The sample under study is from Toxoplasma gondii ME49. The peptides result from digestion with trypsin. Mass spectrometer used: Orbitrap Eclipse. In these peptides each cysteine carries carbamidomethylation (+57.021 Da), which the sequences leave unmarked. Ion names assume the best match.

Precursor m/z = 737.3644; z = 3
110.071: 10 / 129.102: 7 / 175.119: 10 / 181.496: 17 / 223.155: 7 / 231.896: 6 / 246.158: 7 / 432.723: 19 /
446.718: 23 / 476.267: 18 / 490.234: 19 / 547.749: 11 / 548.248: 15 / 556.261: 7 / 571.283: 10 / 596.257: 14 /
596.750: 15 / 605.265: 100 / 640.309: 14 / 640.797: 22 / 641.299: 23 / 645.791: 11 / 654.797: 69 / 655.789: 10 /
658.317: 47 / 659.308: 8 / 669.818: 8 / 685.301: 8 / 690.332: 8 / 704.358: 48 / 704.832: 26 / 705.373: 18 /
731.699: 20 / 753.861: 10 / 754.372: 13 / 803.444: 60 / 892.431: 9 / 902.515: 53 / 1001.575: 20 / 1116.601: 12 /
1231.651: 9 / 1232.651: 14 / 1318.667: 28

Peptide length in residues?
Length: 20 residues.

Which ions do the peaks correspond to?
175.119 [y1 +R] | 476.267 [y4 +GML] | 803.444 [y7 +VVE] | 902.515 [y8 +V] | 1001.575 [y9 +V] | 1116.601 [y10 +D] | 1231.651 [y11 +D] | 1318.667 [y12 +S] | 571.283 [b5] | 658.317 [b6 +S] | 892.431 [b8 +PH] | 446.718 [b8^2] | 490.234 [b9^2 +S] | 547.749 [b10^2 +D] | 605.265 [b11^2 +D] | 654.797 [b12^2 +V] | 753.861 [b14^2 +VV] | 640.309 [b6-18] | 641.299 [b6-17] | 596.257 [b11-18^2] | 596.750 [b11-17^2] | 645.791 [b12-18^2] | 731.699 [parent-17^3] | 110.071 [imm(H)]

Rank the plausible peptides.
RPTSESPHSDDVVVVEGMLR
Posterior probability: 99%
Lower-ranked matches: nothing close

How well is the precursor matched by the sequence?
Error -3.8 ppm vs. calculated m/z 737.3672.

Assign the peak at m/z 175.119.
The signal at m/z 175.119 corresponds to y1, namely the last residue (R), charge 1+.